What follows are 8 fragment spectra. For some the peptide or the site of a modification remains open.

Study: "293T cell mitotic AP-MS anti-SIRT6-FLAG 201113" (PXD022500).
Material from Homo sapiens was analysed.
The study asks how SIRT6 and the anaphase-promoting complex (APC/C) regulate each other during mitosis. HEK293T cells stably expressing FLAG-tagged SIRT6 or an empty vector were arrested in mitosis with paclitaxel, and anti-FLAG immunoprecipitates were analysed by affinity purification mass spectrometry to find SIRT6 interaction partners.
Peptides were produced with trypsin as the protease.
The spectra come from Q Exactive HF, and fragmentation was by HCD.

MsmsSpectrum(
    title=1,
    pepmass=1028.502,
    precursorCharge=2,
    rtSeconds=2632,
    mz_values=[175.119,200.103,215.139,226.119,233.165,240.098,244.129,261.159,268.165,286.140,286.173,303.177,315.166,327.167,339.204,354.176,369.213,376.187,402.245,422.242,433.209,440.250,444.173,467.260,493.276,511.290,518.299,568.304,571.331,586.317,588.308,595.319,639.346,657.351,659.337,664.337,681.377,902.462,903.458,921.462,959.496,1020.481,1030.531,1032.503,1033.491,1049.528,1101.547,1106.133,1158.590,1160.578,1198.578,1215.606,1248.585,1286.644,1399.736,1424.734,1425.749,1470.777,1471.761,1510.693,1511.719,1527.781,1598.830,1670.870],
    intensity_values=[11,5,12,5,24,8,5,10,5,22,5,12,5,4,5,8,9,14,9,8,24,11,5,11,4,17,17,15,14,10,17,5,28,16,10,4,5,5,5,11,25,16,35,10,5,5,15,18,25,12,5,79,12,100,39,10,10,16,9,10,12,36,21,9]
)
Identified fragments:
| m/z | ion |
|---|---|
| 1032.503 | y(9) |
| 1248.585 | y(11) +SE |
| 1510.693 | y(13) +YV |
| 261.159 | b(2) +FL |
| 376.187 | b(3) +D |
| 433.209 | b(4) +G |
| 444.173 | y(4)-H2O |
| 233.165 | a(2) |
Match: FLDGIYVSEK[+57.0215]GTVQQADE (confidence 0.35)

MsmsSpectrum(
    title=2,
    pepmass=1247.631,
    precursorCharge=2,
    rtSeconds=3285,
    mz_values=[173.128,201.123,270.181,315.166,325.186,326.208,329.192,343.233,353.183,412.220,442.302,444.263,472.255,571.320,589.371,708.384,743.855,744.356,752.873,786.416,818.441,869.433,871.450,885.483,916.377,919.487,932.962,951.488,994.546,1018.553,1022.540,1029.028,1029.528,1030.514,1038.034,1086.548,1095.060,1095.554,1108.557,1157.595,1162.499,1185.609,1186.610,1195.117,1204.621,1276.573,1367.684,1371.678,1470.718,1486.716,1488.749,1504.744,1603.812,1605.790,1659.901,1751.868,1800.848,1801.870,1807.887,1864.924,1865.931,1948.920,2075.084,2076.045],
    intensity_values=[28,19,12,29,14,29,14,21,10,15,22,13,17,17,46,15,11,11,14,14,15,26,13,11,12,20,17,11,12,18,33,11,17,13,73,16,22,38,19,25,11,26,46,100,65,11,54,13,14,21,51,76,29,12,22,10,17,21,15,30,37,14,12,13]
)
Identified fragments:
| m/z | ion |
|---|---|
| 201.123 | b(2) +SI |
| 315.166 | b(3) +N |
| 412.220 | b(4) +P |
| 786.416 | b(8) |
| 885.483 | b(9) +V |
| 1022.540 | b(10) +H |
| 1185.609 | b(11) +Y |
| 1371.678 | b(13) +GE |
| 1470.718 | b(14) +V |
| 1800.848 | b(17) +TND |
| 1195.117 | y(21)-H2O++ |
| 173.128 | a(2) |
| 994.546 | a(10) |
| 325.186 | INP internal |
| 472.255 | PLGGF internal |
| 571.320 | PLGGFV internal |
Match: SINPLGGFVHYGEVTNDFVM[+57.0215]LK (confidence 0.40)

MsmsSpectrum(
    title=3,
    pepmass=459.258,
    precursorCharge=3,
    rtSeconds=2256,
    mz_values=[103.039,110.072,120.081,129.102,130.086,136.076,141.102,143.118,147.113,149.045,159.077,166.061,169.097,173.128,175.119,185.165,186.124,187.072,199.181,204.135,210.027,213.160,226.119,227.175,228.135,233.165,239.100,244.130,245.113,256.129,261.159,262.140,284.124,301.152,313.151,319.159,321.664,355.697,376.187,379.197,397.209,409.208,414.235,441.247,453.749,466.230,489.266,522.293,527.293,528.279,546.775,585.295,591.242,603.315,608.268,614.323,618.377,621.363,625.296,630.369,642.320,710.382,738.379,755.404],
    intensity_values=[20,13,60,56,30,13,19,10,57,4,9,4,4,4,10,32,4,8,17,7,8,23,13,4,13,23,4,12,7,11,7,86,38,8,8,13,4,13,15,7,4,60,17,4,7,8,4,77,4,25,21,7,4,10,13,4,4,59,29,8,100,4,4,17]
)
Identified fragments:
| m/z | ion |
|---|---|
| 147.113 | y(1) +K |
| 262.140 | y(2) +D |
| 409.208 | y(3) +F |
| 522.293 | y(4) +L |
| 621.363 | y(5) +V |
| 301.152 | b(2) +[+57.0215]-DK |
| 414.235 | b(3) +L |
| 528.279 | b(4) +N |
| 642.320 | b(5) +N |
| 321.664 | b(5)++ |
| 755.404 | b(6) +L |
| 129.102 | y(1)-H2O |
| 130.086 | y(1)-NH3 |
| 244.130 | y(2)-H2O |
| 245.113 | y(2)-NH3 |
| 284.124 | b(2)-NH3 |
| 397.209 | b(3)-NH3 |
| 256.129 | b(4)-NH3++ |
| 625.296 | b(5)-NH3 |
| 313.151 | b(5)-NH3++ |
| 738.379 | b(6)-NH3 |
| 614.323 | a(5) |
| 185.165 | LV-CO internal |
| 213.160 | LV internal |
| 228.135 | LN internal |
| 233.165 | LF-CO internal |
| 261.159 | LF internal |
| 376.187 | LFD internal |
| 441.247 | NNLV internal |
| 120.081 | imm F |
Match: [+57.0215]-DKLNNLVLFDK (confidence 0.50) / DK[+57.0215]LNNLVLFDK (confidence 0.20) / D[+57.0215]KLNNLVLFDK (confidence 0.05)

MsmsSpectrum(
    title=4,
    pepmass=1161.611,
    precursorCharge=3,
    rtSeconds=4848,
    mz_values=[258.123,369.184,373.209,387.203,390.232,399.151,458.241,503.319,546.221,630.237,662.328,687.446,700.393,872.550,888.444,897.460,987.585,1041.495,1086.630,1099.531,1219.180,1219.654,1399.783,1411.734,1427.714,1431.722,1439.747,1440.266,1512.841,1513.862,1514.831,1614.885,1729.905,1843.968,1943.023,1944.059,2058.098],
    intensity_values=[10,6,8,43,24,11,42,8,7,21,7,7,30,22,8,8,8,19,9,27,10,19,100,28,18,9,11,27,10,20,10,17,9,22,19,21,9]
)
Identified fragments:
| m/z | ion |
|---|---|
| 390.232 | y(4) |
| 503.319 | y(5) +L |
| 687.446 | y(7) +AL |
| 872.550 | y(8) +K[+57.0215] |
| 987.585 | y(9) +D |
| 1399.783 | y(13) |
| 700.393 | y(13)++ |
| 1512.841 | y(14) +L |
| 1843.968 | y(17) +DDT |
| 1943.023 | y(18) +V |
| 1219.180 | y(23)++ |
| 1439.747 | y(28)++ |
| 387.203 | b(3) +SIW |
| 458.241 | b(4) +A |
| 662.328 | b(6) +FG |
| 1427.714 | b(14) |
| 373.209 | y(4)-NH3 |
| 258.123 | WA internal |
Match: SIWAFGPDATGPNILVDDTLPSEVDK[+57.0215]ALLGSVK (confidence 0.40)

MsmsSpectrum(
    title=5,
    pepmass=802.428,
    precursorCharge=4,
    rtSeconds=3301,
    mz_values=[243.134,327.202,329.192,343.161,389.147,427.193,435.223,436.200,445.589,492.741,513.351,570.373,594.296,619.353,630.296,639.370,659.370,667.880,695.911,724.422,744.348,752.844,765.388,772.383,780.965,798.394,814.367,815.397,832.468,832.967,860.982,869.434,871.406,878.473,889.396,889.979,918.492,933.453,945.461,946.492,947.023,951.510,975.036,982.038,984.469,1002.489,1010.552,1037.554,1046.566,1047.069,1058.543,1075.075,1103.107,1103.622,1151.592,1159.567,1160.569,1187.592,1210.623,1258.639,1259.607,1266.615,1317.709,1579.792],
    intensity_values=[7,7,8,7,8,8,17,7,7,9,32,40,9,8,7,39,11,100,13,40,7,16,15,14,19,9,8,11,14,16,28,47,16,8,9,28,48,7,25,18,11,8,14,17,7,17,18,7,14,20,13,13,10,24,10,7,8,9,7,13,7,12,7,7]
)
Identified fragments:
| m/z | ion |
|---|---|
| 570.373 | y(4) |
| 619.353 | y(10)++ |
| 667.880 | y(11)++ +P |
| 445.589 | y(11)+++ |
| 724.422 | y(12)++ +L |
| 780.965 | y(13)++ +I |
| 860.982 | y(14)++ +C[+57.0215] |
| 918.492 | y(15)++ +D |
| 975.036 | y(16)++ +L |
| 1010.552 | y(17)++ +A |
| 1075.075 | y(18)++ +E |
| 1317.709 | y(23)++ |
| 945.461 | b(10) |
| 1058.543 | b(11) +L |
| 1187.592 | b(12) +E |
| 594.296 | b(12)++ |
| 1258.639 | b(13) +A |
| 659.370 | y(11)-NH3++ |
| 814.367 | b(9)-H2O |
| 243.134 | LE internal |
| 389.147 | LDC[+57.0215] internal |
Match: KDGNASGTTLLEALDC[+57.0215]ILPPTRPTDK[+57.0215]PLR (confidence 0.25) / KDGNASGTTLLEALDC[+57.0215]ILPPTRPTD[+57.0215]KPLR (confidence 0.10)

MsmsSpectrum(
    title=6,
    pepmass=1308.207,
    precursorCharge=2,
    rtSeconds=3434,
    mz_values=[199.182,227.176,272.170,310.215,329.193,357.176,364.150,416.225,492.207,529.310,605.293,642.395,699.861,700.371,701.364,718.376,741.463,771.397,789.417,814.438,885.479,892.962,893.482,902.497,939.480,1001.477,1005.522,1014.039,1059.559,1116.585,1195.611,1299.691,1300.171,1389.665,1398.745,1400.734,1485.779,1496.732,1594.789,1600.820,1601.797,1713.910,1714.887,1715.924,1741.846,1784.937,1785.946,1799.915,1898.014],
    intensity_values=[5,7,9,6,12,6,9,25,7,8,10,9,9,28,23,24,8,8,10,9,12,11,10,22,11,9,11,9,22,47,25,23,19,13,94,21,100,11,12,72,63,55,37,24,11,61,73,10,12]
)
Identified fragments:
| m/z | ion |
|---|---|
| 272.170 | y(2) +PR |
| 329.193 | y(3) +G |
| 416.225 | y(4) +S |
| 529.310 | y(5) +L |
| 642.395 | y(6) +L |
| 741.463 | y(7) +V |
| 1059.559 | y(10) +C[+57.0215]GT |
| 1116.585 | y(11) +G |
| 1398.745 | y(13) +PK[+57.0215] |
| 1485.779 | y(14) +S |
| 1600.820 | y(15) +D |
| 1713.910 | y(16) +L |
| 1784.937 | y(17) +A |
| 892.962 | y(17)++ |
| 1898.014 | y(18) +L |
| 227.176 | b(2) +IL |
| 718.376 | b(6) |
| 902.497 | b(8) +LA |
| 310.215 | b(3)-H2O |
| 700.371 | b(6)-H2O |
| 814.438 | b(7)-NH3 |
| 885.479 | b(8)-NH3 |
| 199.182 | a(2) |
| 1299.691 | p-NH3++ |
| 357.176 | DQL internal |
| 364.150 | TFD internal |
| 492.207 | TFDQ internal |
| 1785.946 | y(17) isotope |
Match: ILTFDQLALDSPK[+57.0215]GC[+57.0215]GTVLLSGPR (confidence 0.75)

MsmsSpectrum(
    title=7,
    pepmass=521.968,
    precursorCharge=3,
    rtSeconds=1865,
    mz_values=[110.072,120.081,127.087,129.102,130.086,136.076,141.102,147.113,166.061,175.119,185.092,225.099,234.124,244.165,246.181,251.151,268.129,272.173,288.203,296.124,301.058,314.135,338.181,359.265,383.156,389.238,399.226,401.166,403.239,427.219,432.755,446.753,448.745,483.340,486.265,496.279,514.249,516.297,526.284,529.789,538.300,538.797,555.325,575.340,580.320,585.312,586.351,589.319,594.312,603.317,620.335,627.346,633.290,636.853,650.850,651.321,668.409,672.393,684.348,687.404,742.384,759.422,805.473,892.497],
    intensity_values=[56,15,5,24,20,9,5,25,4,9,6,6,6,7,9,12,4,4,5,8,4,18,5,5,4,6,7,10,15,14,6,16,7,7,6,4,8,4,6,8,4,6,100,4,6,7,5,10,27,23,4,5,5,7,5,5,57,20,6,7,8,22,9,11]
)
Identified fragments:
| m/z | ion |
|---|---|
| 147.113 | y(1) +K |
| 246.181 | y(2) +V |
| 359.265 | y(3) +I |
| 575.340 | y(5) +SE |
| 672.393 | y(6) +P |
| 759.422 | y(7) +S |
| 448.745 | y(8)++ +H |
| 555.325 | b(4) |
| 668.409 | b(5) +L |
| 805.473 | b(6) +H |
| 403.239 | b(6)++ |
| 892.497 | b(7) +S |
| 446.753 | b(7)++ |
| 538.797 | b(9)++ +PS |
| 603.317 | b(10)++ +E |
| 129.102 | y(1)-H2O |
| 130.086 | y(1)-NH3 |
| 496.279 | y(9)-H2O++ |
| 538.300 | b(4)-NH3 |
| 529.789 | b(9)-H2O++ |
| 594.312 | b(10)-H2O++ |
| 650.850 | b(11)-H2O++ |
| 185.092 | SP internal |
| 225.099 | HS internal |
| 251.151 | LH internal |
| 296.124 | PSE-H2O internal |
| 314.135 | PSE internal |
| 338.181 | LHS internal |
| 401.166 | SPSE internal |
| 427.219 | PSEI internal |
| 526.284 | PSEIV internal |
| 110.072 | imm H |
Match: [+57.0215]-RLIDLHSPSEIVK (confidence 0.60) / RLID[+57.0215]LHSPSEIVK (confidence 0.10)

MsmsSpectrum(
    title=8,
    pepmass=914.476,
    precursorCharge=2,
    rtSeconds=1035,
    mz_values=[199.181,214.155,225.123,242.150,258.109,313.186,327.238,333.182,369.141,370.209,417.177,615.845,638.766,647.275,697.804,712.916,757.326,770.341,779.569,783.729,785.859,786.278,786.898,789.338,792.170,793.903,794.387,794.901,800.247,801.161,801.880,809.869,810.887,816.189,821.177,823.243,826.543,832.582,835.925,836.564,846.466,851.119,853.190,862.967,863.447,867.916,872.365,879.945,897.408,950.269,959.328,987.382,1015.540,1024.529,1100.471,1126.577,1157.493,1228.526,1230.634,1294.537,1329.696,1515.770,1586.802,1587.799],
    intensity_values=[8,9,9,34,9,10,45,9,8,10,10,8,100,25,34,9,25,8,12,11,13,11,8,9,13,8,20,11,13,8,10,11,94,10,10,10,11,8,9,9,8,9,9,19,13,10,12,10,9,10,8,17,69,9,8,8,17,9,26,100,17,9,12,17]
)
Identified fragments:
| m/z | ion |
|---|---|
| 1015.540 | y(8) |
| 1230.634 | y(10) +SQ |
| 1329.696 | y(11) +V |
| 1515.770 | y(13) +GE |
| 1586.802 | y(14) +A |
| 793.903 | y(14)++ |
| 242.150 | b(2) +IQ |
| 313.186 | b(3) +A |
| 370.209 | b(4) +G |
| 1126.577 | y(9)-NH3 |
| 225.123 | b(2)-NH3 |
| 214.155 | a(2) |
| 258.109 | AGE internal |
| 1587.799 | y(14) isotope |
Match: IQAGEVSQPSKEQLE[+57.0215]K (confidence 0.25) / IQAGEVSQPSK[+57.0215]EQLEK (confidence 0.10)